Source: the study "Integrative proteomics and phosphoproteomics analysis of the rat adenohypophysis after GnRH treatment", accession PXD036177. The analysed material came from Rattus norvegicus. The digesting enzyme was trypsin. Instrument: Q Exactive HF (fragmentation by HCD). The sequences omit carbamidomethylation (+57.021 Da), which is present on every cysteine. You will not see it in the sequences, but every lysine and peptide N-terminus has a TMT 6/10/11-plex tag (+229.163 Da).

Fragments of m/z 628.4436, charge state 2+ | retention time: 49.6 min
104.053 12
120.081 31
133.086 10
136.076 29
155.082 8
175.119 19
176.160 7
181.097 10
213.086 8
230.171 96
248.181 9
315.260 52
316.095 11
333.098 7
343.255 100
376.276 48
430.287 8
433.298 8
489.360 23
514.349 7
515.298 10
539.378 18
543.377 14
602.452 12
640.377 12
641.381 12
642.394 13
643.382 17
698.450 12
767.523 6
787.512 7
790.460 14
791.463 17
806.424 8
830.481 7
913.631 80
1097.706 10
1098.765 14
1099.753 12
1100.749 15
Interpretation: LPTLLLK - tentative; or IPTIIIK - tentative
Matched peaks, taking the likeliest candidate: tag ion = 230.171, a1 = 315.260, b1 = 343.255, y1 = 376.276, y2 = 489.360, b5 = 767.523, y6 = 913.631